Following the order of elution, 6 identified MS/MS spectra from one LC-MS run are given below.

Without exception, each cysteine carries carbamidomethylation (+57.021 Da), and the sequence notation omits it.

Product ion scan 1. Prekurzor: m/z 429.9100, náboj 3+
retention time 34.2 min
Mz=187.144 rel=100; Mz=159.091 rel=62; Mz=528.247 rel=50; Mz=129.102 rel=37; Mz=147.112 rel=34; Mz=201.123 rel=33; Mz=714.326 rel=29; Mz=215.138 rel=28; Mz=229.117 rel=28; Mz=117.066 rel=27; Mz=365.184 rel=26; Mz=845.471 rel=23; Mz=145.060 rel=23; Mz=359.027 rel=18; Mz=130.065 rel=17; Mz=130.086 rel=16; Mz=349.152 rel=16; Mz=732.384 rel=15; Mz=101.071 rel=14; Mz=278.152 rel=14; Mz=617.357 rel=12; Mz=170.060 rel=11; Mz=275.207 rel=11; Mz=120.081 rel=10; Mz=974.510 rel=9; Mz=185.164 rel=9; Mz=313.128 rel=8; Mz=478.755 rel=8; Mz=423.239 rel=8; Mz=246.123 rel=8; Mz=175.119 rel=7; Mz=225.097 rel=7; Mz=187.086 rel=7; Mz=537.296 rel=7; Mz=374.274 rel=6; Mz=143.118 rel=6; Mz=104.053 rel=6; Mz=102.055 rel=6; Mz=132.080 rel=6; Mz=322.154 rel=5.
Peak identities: 147.112 -> y1 | 275.207 -> y2 | 374.274 -> y3 | 617.357 -> y5 | 732.384 -> y6 | 845.471 -> y7 | 423.239 -> y7++ | 974.510 -> y8 | 537.296 -> y9++ | 215.138 -> b2 | 129.102 -> y1-H2O | 130.086 -> y1-NH3 | 478.755 -> y8-H2O++ | 187.144 -> a2 | 101.071 -> immonium Q | 102.055 -> immonium E
Top candidate: TLVELDQDVKK
Estimated confidence: 99%
Calculated mass: 1286.7082 Da

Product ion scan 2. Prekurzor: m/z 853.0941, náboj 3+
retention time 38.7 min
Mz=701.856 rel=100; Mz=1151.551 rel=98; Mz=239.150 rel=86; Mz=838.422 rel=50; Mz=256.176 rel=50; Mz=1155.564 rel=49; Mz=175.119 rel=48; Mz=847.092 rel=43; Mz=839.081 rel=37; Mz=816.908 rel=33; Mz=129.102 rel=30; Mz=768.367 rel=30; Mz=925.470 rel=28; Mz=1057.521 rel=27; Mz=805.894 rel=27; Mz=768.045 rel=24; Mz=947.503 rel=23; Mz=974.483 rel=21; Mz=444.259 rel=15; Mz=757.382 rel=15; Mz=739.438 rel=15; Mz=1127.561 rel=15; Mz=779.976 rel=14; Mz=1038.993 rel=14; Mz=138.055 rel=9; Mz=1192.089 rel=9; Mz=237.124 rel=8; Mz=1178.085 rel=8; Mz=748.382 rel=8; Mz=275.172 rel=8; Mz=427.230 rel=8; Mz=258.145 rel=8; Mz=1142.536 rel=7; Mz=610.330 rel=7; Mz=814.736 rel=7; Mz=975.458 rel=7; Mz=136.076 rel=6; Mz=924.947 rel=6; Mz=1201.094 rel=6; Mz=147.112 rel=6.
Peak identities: 175.119 -> y1 | 444.259 -> y4 | 947.503 -> y9 | 701.856 -> y13++ | 816.908 -> y15++ | 924.947 -> y17++ | 974.483 -> y18++ | 1038.993 -> y19++ | 1151.551 -> y21++ | 256.176 -> b2 | 610.330 -> b5 | 925.470 -> b8 | 1155.564 -> b10 | 748.382 -> b13++ | 805.894 -> b14++ | 1057.521 -> b19++ | 1192.089 -> b22++ | 427.230 -> y4-NH3 | 757.382 -> y14-H2O++ | 1142.536 -> y21-H2O++ | 239.150 -> b2-NH3 | 847.092 -> parent-H2O+++
Top candidate: VRPQEVSETEPSRDMLSTAPTAR
Estimated confidence: 90%
Calculated mass: 2556.2602 Da

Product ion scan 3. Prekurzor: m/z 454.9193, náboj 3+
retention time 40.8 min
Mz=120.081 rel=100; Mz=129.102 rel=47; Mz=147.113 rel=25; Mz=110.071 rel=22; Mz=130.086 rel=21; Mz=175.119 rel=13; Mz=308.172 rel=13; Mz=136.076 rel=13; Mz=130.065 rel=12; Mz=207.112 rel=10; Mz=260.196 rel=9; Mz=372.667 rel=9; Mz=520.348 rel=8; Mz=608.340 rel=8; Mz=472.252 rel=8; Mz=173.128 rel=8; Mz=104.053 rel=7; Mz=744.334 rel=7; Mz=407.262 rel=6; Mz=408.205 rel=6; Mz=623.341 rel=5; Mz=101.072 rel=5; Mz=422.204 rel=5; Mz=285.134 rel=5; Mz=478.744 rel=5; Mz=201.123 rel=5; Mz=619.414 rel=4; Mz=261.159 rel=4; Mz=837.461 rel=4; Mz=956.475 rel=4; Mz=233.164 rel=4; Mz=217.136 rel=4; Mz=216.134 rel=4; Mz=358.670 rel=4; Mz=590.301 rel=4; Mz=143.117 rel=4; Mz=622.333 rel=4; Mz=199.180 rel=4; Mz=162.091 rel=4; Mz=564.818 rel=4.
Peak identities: 147.113 -> y1 | 260.196 -> y2 | 407.262 -> y3 | 520.348 -> y4 | 619.414 -> y5 | 564.818 -> y9++ | 608.340 -> y10++ | 744.334 -> b6 | 372.667 -> b6++ | 422.204 -> b7++ | 956.475 -> b8 | 478.744 -> b8++ | 129.102 -> y1-H2O | 130.086 -> y1-NH3 | 207.112 -> a2 | 216.134 -> int SK | 233.164 -> int LF-CO | 261.159 -> int LF | 110.071 -> immonium H | 120.081 -> immonium F
Top candidate: FSKEDHVLFIK
Estimated confidence: 99%
Calculated mass: 1361.7343 Da

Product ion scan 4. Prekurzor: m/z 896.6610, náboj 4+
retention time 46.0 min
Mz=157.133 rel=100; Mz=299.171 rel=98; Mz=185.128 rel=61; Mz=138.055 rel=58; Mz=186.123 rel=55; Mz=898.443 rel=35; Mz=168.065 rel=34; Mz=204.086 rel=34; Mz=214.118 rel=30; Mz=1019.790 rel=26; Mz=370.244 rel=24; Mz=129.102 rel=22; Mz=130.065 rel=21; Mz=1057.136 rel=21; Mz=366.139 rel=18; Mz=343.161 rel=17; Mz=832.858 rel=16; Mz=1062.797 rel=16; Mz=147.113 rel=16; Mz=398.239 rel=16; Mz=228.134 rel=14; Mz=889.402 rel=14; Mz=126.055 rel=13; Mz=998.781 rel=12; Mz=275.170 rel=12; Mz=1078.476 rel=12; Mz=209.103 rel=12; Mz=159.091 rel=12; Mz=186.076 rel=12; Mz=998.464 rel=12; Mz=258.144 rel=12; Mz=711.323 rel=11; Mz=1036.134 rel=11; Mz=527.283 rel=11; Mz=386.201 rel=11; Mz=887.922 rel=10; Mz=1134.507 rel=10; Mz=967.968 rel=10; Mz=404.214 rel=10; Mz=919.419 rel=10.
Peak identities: 147.113 -> y1 | 275.170 -> y2 | 404.214 -> y3 | 711.323 -> y11++ | 832.858 -> y13++ | 889.402 -> y14++ | 1078.476 -> y17++ | 919.419 -> y22+++ | 1019.790 -> y24+++ | 1062.797 -> y25+++ | 185.128 -> b2 | 299.171 -> b3 | 398.239 -> b4 | 527.283 -> b5 | 129.102 -> y1-H2O | 258.144 -> y2-NH3 | 386.201 -> y3-H2O | 157.133 -> a2 | 370.244 -> a4 | 186.123 -> int NV-CO | 214.118 -> int NV | 228.134 -> int LN | 343.161 -> int NVE | 159.091 -> immonium W
Top candidate: ALNVEWDTDQQKTNYINENM(ox)EQNEQKEQK
Estimated confidence: 90%
Calculated mass: 3582.6169 Da

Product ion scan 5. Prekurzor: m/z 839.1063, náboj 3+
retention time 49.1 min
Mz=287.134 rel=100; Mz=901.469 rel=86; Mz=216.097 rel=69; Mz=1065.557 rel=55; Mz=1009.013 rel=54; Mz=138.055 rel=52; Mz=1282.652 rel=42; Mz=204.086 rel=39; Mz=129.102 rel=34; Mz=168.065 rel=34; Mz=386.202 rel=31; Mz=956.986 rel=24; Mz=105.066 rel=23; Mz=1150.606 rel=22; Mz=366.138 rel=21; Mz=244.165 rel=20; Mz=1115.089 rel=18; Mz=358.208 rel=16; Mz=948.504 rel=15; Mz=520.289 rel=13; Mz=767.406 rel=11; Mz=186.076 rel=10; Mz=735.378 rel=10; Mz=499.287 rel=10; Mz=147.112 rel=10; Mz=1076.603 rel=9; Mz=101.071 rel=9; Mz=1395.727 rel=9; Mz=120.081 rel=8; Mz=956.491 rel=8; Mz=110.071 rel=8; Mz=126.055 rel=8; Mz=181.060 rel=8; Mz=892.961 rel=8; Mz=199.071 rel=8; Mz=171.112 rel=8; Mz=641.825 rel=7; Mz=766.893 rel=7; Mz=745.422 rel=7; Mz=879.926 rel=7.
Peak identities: 147.112 -> y1 | 244.165 -> y2 | 1282.652 -> y11 | 641.825 -> y11++ | 1395.727 -> y12 | 766.893 -> y13++ | 901.469 -> y16++ | 1009.013 -> y18++ | 1065.557 -> y19++ | 1115.089 -> y20++ | 1150.606 -> y21++ | 767.406 -> y21+++ | 216.097 -> b2 | 287.134 -> b3 | 386.202 -> b4 | 499.287 -> b5 | 129.102 -> y1-H2O | 892.961 -> y16-NH3++ | 956.986 -> y17-NH3++ | 199.071 -> b2-NH3 | 358.208 -> a4 | 171.112 -> int AV | 520.289 -> int PTAHL | 101.071 -> immonium Q | 110.071 -> immonium H
Top candidate: SQAVLSQPTAHLPQERPASWSPK
Estimated confidence: 99%
Calculated mass: 2514.2979 Da

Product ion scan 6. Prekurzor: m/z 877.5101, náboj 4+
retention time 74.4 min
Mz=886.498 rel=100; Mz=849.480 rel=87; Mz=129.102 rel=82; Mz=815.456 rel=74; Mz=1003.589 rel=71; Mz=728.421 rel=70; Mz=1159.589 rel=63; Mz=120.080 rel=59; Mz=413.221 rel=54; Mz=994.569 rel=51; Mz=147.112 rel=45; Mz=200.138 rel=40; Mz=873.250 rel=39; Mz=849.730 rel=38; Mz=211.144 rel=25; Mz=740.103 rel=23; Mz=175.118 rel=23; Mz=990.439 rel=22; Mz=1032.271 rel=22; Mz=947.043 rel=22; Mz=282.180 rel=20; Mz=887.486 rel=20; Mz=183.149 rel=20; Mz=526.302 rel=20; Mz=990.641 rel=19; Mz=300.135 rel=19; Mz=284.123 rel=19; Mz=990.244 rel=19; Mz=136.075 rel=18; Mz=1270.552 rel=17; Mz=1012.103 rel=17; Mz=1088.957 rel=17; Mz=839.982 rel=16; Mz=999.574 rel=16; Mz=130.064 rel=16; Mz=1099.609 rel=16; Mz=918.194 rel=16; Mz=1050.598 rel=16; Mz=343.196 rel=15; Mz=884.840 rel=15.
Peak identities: 147.112 -> y1 | 728.421 -> y7 | 815.456 -> y8 | 886.498 -> y9 | 999.574 -> y10 | 1159.589 -> y11 | 918.194 -> y26+++ | 994.569 -> y28+++ | 1032.271 -> y29+++ | 1099.609 -> y31+++ | 211.144 -> b2 | 282.180 -> b3 | 413.221 -> b4 | 526.302 -> b5 | 839.982 -> b16++ | 947.043 -> b18++ | 1003.589 -> b19++ | 129.102 -> y1-H2O | 343.196 -> y3-NH3 | 183.149 -> a2 | 873.250 -> parent-NH3++++ | 300.135 -> int PAM
Top candidate: LPAMITKTPAQLRSVATILKTLCLASPTVANVK
Estimated confidence: 90%
Calculated mass: 3506.0092 Da

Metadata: The biological source of the sample is Homo sapiens. Sample conditions: material: ejaculated spermatozoa. Protease for the digest: trypsin. How were the ions fragmented? By HCD.